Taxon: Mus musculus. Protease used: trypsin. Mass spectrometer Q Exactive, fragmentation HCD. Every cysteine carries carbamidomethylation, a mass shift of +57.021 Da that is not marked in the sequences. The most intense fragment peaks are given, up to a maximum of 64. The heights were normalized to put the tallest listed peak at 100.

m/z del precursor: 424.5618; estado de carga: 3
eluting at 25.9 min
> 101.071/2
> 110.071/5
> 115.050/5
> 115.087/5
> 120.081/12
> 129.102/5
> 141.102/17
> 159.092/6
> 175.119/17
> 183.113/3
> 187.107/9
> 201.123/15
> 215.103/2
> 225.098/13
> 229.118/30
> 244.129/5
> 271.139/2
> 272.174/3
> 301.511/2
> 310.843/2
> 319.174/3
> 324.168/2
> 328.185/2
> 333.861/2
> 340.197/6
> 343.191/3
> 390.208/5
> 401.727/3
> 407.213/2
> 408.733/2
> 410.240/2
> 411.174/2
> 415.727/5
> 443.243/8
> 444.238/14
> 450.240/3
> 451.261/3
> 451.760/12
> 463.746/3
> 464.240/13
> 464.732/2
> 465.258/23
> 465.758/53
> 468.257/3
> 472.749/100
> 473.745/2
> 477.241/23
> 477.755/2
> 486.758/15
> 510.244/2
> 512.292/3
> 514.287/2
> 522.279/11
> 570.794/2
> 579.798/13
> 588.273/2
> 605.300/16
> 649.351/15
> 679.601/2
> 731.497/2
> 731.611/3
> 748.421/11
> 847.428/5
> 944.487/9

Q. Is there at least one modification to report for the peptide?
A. Yes: a diglycine remnant of ubiquitin on K5.

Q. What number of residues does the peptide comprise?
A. Its length is 10 residues.

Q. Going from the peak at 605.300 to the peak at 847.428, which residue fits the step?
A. Observed difference: 242.128. Matching residue: lysine (K) with a diglycine remnant of ubiquitin. Residue mass: 242.138.

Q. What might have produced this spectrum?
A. LDVPK(gg)QSSQR (firm)

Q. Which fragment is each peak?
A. 101.071 [Imm-Q], 175.119 [y1], 187.107 [internal DV-CO], 201.123 [a2], 215.103 [internal DV], 229.118 [b2], 328.185 [b3], 340.197 [internal PK(gg)], 390.208 [y3], 463.746 [y7-H2O^2], 464.240 [y7-NH3^2], 468.257 [internal PK(gg)Q], 472.749 [y7^2], 477.241 [y4], 522.279 [y8^2], 570.794 [y9-H2O^2], 579.798 [y9^2], 588.273 [y5-NH3], 605.300 [y5], 847.428 [y6], 944.487 [y7]

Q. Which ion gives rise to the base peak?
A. Assignment for m/z 472.749: y7^2, i.e. the last 7 residues (PKQSSQR), charge 2+.

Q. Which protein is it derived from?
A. Actin-related protein 2/3 complex subunit 1B (Arpc1b, Q9WV32), residues 285 to 294; it is shared, with other genes numbering 1.

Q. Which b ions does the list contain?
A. b2 and b3.

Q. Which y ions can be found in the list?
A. y1, y3, y4, y5, y6, y7, y8 and y9.